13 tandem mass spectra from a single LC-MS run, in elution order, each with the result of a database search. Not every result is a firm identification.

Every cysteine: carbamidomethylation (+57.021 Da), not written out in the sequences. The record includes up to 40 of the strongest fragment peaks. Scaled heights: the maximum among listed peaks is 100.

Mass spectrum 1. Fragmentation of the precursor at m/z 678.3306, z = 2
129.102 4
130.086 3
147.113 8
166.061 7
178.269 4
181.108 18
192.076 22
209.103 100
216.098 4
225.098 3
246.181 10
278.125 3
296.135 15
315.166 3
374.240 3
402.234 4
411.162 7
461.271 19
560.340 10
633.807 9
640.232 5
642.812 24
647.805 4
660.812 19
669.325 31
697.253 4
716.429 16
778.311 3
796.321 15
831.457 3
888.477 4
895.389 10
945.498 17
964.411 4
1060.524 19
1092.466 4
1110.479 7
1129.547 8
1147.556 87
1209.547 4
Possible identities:
1) AHSDGGDGVVSQVK - 0.99
PTMs: none
Theoretical neutral mass: 1354.6477 Da
Intensity explained: 89%
Measured neutral mass: 1354.647 Da
Labelled peaks:
129.102 y1-18
130.086 y1-17
147.113 y1
181.108 a2
209.103 b2
216.098 internal-SQ
225.098 internal-HS
246.181 y2
278.125 b3-18
296.135 b3
315.166 internal-VSQ
374.240 y3
411.162 b4
461.271 y4
560.340 y5
633.807 y13-18^2
640.232 b7
642.812 y13^2
669.325 p-18^2
697.253 b8
716.429 y7
778.311 b9-18
796.321 b9
831.457 y8
888.477 y9
895.389 b10
945.498 y10
964.411 b11-18
1060.524 y11
1092.466 b12-18
1110.479 b12
1129.547 y12-18
1147.556 y12
1209.547 b13

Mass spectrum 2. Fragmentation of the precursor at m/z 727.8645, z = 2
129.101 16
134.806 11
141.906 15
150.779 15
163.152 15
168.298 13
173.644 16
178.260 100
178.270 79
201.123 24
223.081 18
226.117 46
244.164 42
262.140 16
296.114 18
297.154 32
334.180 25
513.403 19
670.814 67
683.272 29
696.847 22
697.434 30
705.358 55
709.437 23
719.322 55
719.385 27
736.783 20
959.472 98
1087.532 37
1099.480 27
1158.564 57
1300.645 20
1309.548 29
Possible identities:
1) GPAAAQGSATAQAEPK - 0.90
PTMs: none
Theoretical neutral mass: 1453.7161 Da
Intensity explained: 31%
Measured neutral mass: 1453.714 Da
Labelled peaks:
129.101 y1-18
226.117 b3
244.164 y2
297.154 b4
959.472 y10
1087.532 y11
1158.564 y12
1300.645 y14

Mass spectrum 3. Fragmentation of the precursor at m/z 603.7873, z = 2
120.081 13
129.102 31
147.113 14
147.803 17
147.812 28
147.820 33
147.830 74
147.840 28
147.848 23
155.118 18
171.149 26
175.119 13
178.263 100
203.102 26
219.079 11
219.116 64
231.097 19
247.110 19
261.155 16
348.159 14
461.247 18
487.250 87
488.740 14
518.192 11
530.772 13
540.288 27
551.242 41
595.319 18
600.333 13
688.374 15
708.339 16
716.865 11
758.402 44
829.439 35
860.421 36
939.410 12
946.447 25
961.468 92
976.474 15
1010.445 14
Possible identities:
1) TEM(ox)ASALPENK - 0.99
PTMs: oxidation on M3
Theoretical neutral mass: 1205.5598 Da
Intensity explained: 28%
Measured neutral mass: 1205.560 Da
Labelled peaks:
129.102 y1-18
147.113 y1
203.102 a2
231.097 b2
261.155 y2
487.250 y4
488.740 y9^2
518.192 b5-18
600.333 y5
758.402 y7
829.439 y8
976.474 y9

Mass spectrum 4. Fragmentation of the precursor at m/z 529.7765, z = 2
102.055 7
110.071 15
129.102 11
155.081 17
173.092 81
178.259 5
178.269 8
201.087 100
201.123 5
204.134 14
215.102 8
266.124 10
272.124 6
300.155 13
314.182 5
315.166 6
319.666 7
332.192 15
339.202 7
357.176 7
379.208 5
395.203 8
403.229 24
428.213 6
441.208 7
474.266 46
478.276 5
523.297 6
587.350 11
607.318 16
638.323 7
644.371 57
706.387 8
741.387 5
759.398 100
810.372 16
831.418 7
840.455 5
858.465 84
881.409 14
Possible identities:
1) QVDEELLGR - 0.70
2) none of these - 0.30
Measured neutral mass: 1057.538 Da
Labelled peaks:
102.055 E immonium
315.166 a3
587.350 y5
810.372 b7-17
831.418 y7

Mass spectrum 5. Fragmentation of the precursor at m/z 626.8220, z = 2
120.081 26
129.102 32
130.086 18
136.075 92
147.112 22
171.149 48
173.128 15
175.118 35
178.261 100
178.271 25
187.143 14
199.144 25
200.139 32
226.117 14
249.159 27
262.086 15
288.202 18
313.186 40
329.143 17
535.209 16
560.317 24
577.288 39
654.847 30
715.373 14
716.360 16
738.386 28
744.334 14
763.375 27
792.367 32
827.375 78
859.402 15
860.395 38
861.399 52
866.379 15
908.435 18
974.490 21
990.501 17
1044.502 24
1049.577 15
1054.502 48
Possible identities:
1) VVNISSM(ox)MSLR - 0.60
2) VVNISSMM(ox)SLR - 0.40
Measured neutral mass: 1251.629 Da
Labelled peaks (top candidate):
171.149 a2
175.118 y1
199.144 b2
288.202 y2
313.186 b3
577.288 y10^2
763.375 y7-64
827.375 y7
860.395 b8-18
990.501 y9-64
1054.502 y9

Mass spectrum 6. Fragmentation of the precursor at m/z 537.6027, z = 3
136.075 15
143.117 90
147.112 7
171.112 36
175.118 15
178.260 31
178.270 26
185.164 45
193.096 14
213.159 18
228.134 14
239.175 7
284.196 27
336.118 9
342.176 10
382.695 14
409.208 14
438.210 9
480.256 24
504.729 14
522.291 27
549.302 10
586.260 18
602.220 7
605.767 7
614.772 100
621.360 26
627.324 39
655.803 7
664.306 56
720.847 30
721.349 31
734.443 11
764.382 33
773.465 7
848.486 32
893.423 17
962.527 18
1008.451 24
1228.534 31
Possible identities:
1) AVLVGYDEHFSFAR - 0.99
PTMs: none
Theoretical neutral mass: 1609.7889 Da
Intensity explained: 72%
Measured neutral mass: 1609.786 Da
Labelled peaks:
136.075 Y immonium
143.117 a2
171.112 b2
175.118 y1
185.164 internal-VL-28
213.159 internal-VL
284.196 b3
336.118 internal-GYD
382.695 y6^2
438.210 y7-18^2
480.256 y4
504.729 y8^2
586.260 y9^2
605.767 y10-18^2
614.772 y10^2
627.324 y5
664.306 y11^2
720.847 y12^2
721.349 y12^2+i
764.382 y6
893.423 y7
1008.451 y8
1228.534 y10
Probable second peptide in the scan: LNNLVLFDK (2+), giving y1 147.112, b2 228.134, b3 342.176, y3 409.208, y4 522.291, y5 621.360, y6 734.443, y7 848.486, y8 962.527

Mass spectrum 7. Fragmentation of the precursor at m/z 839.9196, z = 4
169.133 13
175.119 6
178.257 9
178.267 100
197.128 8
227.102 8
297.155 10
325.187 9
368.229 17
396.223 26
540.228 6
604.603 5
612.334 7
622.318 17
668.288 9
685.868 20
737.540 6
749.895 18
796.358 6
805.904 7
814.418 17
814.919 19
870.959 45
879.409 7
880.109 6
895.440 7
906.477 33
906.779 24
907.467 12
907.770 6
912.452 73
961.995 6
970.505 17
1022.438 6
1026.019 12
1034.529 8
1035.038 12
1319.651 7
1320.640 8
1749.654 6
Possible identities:
1) AGAPVPEPPSEEQQQALEQFASAAAHSTPVRR - 0.90
PTMs: none
Theoretical neutral mass: 3355.6545 Da
Intensity explained: 68%
Measured neutral mass: 3355.649 Da
Labelled peaks:
169.133 internal-PV-28
175.119 y1
197.128 internal-PV
227.102 internal-PE
297.155 b4
325.187 internal-GAPV
368.229 a5
396.223 b5
540.228 internal-PPSEE
612.334 y12^2
622.318 b7
668.288 internal-PPSEEQ
685.868 y13^2
749.895 y14^2
805.904 y15-17^2
814.418 y15^2
814.919 y15^2+i
870.959 y16^2
880.109 y24^3
906.477 y17^2
912.452 y25^3
961.995 y18-17^2
970.505 y18^2
1026.019 y19-17^2
1034.529 y19^2
1035.038 y19^2+i
1319.651 y24^2

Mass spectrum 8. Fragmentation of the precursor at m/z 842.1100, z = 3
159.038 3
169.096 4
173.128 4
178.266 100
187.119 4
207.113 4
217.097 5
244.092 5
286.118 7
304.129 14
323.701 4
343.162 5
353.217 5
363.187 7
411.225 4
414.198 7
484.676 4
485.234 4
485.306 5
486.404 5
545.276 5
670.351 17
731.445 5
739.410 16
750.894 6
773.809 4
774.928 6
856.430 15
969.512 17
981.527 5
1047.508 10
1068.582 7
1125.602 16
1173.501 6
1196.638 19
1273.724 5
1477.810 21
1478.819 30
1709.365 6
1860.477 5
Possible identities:
1) FSSLQDVQAAPALAGVLWGHLSEK - 0.90
PTMs: none
Theoretical neutral mass: 2523.3122 Da
Intensity explained: 57%
Measured neutral mass: 2523.308 Da
Labelled peaks:
169.096 internal-AP
207.113 a2
217.097 b2-18
244.092 internal-QD
304.129 b3-18
343.162 internal-QDV
353.217 internal-APAL
363.187 y3
414.198 internal-DVQA
545.276 b5-18
670.351 y6
739.410 y14^2
774.928 y15^2
856.430 y7
969.512 y8
981.527 y19^2
1047.508 b10
1068.582 y9
1125.602 y10
1196.638 y11
1477.810 y14
1478.819 y14+i

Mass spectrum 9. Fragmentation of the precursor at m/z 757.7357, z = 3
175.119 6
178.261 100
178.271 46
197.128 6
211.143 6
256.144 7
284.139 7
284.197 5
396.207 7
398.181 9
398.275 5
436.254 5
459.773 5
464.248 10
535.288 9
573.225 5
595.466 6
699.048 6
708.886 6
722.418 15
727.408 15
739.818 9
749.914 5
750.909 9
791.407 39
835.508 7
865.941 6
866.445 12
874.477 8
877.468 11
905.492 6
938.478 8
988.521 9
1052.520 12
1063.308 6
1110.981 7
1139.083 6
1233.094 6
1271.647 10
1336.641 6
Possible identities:
1) QPVGVAAVITPWNFPSAM(ox)ITR - 0.90
PTMs: oxidation on M18
Theoretical neutral mass: 2270.1882 Da
Intensity explained: 36%
Measured neutral mass: 2270.185 Da
Labelled peaks:
175.119 y1
284.197 internal-AVI
396.207 y7^2
398.181 internal-PWN
464.248 b5-17
535.288 b6-17
722.418 b8
727.408 y7-64
791.407 y7
835.508 b9
874.477 y8-64
938.478 y8
988.521 y9-64
1052.520 y9
1271.647 y11-64

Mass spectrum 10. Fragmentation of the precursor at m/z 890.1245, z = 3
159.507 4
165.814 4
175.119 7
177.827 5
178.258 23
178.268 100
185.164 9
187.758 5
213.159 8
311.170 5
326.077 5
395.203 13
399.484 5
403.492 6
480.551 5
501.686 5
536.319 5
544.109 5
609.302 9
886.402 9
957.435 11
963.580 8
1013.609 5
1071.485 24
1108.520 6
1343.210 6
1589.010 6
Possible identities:
1) VILQPIEGIVGSDYINANYVDGYR - 0.90
PTMs: none
Theoretical neutral mass: 2667.3544 Da
Intensity explained: 32%
Measured neutral mass: 2667.352 Da
Labelled peaks:
175.119 y1
185.164 a2
213.159 b2
395.203 y3
609.302 y5
886.402 y7
957.435 y8
963.580 b9
1071.485 y9

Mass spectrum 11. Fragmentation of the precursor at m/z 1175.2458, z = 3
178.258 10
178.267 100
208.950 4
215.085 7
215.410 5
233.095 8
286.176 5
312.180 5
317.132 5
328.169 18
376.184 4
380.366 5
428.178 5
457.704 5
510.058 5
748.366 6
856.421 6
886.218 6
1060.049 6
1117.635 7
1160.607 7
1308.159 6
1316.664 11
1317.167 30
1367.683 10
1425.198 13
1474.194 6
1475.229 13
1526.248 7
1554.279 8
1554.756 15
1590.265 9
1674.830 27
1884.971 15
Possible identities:
1) MTIAGTTDTPTDVTPHPIPSEEDINFILNEVR - 0.90
PTMs: none
Theoretical neutral mass: 3522.7188 Da
Intensity explained: 38%
Measured neutral mass: 3522.716 Da
Labelled peaks:
215.085 b2-18
233.095 b2
286.176 internal-TIA
328.169 b3-18
1060.049 y18^2
1117.635 y9
1308.159 y23-17^2
1316.664 y23^2
1317.167 y23^2+i
1475.229 y26^2
1674.830 y14
1884.971 y16

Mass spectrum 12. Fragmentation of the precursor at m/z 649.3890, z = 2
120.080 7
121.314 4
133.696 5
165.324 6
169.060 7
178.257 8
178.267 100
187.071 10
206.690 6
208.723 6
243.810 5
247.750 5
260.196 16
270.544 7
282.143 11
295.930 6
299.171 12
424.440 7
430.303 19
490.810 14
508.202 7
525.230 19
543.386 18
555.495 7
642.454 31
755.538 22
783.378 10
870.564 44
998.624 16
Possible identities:
1) EGLQDIVIGIIK - 0.99
PTMs: none
Theoretical neutral mass: 1296.7653 Da
Intensity explained: 55%
Measured neutral mass: 1296.763 Da
Labelled peaks:
169.060 b2-18
187.071 b2
260.196 y2
282.143 b3-18
299.171 internal-GLQ
430.303 y4
490.810 y9-18^2
525.230 b5-18
543.386 y5
642.454 y6
755.538 y7
870.564 y8
998.624 y9

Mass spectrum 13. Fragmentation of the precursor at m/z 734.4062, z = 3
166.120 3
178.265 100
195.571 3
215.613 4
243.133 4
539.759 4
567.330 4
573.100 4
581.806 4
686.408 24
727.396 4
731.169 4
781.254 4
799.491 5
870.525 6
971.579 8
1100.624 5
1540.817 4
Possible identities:
1) EKENLIQVFETALPSLELK - 0.90
PTMs: none
Theoretical neutral mass: 2200.1991 Da
Intensity explained: 27%
Measured neutral mass: 2200.197 Da
Labelled peaks:
686.408 y6
727.396 b6
799.491 y7
870.525 y8
971.579 y9
1100.624 y10

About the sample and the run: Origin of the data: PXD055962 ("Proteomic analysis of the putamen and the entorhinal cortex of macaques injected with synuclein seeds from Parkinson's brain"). Peptides were generated by digestion with trypsin. Fragmentation: HCD; instrument: Orbitrap Fusion Lumos.